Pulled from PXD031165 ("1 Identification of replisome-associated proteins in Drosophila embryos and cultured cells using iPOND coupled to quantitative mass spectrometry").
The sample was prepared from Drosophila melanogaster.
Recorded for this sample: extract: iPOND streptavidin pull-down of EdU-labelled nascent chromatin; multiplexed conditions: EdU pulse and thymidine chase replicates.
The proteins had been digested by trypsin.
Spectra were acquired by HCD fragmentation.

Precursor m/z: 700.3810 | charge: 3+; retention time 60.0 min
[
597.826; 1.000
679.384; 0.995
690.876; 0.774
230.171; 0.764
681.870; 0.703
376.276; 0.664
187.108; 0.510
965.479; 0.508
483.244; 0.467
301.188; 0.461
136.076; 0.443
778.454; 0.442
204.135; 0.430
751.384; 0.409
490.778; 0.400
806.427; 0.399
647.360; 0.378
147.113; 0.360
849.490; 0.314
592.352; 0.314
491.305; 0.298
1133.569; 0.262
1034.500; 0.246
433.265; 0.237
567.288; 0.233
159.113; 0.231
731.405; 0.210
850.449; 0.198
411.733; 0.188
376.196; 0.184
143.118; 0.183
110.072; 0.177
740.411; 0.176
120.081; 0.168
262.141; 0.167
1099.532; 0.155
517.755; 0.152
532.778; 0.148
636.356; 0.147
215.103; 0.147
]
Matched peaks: {"y_1": 376.276, "y_2": 491.305, "y_3": 592.352, "y_4": 679.384, "y_5": 778.454, "y_6": 849.490, "b_3": 636.356, "b_4": 751.384, "b_4++": 376.196, "b_5": 850.449, "b_6": 965.479, "b_6++": 483.244, "b_7++": 532.778, "b_8-H2O": 1133.569, "b_8-H2O++": 567.288, "internal VS-CO": 159.113, "internal VS": 187.108, "internal DV": 215.103, "Imm-Y": 136.076, "tag ion": 230.171}
Interpretation: K[+229.1629]YDDVDVSVAVSTDK[+229.1629], probability 95%
Modifications: a TMT 6/10/11-plex tag on K1 and a TMT 6/10/11-plex tag on K15
Calculated mass: 2098.1200 Da
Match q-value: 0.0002
Precursor neutral mass: 2098.121 Da
Order taken from the database: K1-D3, S8-V9